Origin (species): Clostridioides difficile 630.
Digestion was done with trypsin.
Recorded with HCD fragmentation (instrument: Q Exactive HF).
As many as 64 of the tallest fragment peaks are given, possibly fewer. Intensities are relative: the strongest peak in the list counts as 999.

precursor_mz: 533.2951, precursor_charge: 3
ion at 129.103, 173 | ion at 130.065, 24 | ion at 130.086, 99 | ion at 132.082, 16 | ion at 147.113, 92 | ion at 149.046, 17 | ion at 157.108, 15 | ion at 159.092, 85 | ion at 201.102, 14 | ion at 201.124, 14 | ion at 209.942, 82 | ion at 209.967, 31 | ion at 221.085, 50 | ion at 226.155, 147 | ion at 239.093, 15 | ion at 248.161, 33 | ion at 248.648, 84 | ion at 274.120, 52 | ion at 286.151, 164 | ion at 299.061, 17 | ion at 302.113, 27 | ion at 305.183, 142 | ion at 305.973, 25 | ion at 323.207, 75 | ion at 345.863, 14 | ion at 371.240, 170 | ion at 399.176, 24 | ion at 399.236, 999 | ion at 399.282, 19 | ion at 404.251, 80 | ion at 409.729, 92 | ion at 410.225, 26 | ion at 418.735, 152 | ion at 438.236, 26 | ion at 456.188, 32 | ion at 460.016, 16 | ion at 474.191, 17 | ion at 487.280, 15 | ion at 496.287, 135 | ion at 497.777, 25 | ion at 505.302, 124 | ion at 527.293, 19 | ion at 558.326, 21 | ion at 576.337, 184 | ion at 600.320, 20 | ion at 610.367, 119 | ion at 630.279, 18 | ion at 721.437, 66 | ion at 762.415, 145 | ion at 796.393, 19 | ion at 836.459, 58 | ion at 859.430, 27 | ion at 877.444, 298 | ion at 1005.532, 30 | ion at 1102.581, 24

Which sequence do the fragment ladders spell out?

The neutral mass is 1596.863 Da for the 3+ precursor at m/z 533.2951.

The y series is read from the C-terminus and starts from water plus a proton (19.018):
y1 147.113: +128.095 = K
y2 248.161: +101.048 = T
y3 305.183: +57.022 = G
y4 404.251: +99.068 = V
y5 505.302: +101.051 = T
y6 576.337: +71.035 = A
y7 762.415: +186.078 = W
y8 877.444: +115.029 = D
y9 1005.532: +128.088 = K
y10 1102.581: +97.049 = P
The last y ion falls 495.29 short of MH+, which corresponds to a stretch of undetermined residues

We read the b series from the N-terminus, starting from a proton (1.007):
b2 286.151: +285.144 = a mass that would fit E + R, or V + W
b3 399.236: +113.085 = L/I
b4 496.287: +97.051 = P
b6 721.437: +225.150 = a mass that would fit K + P
b7 836.459: +115.022 = D

The steps fix {285.144}LPPKDWATVGTK, where a mass stands for residues that they leave open. Read L as L or I.

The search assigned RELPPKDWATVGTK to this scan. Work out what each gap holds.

The gap of 285.144 is RE, calculated 285.144.
The peptide's calculated mass is 1596.862 Da.

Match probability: 99%
Identified fragments: 147.11: y1; 248.16: y2; 305.18: y3; 404.25: y4; 505.30: y5; 576.34: y6; 762.42: y7; 877.44: y8; 1005.53: y9; 1102.58: y10; 600.32: y11^2; 286.15: b2; 399.24: b3; 496.29: b4; 248.65: b4^2; 721.44: b6; 836.46: b7; 418.74: b7^2; 129.10: y1-H2O; 130.09: y1-NH3; 558.33: y6-H2O; 859.43: y8-H2O; 409.73: b7-H2O^2; 410.23: b7-NH3^2; 371.24: a3; 527.29: precursor-H2O^3; 201.12: internal-TV; 226.16: internal-PK; 274.12: internal-DW-CO; 302.11: internal-DW; 323.21: internal-PPK; 438.24: internal-PPKD; 159.09: immonium W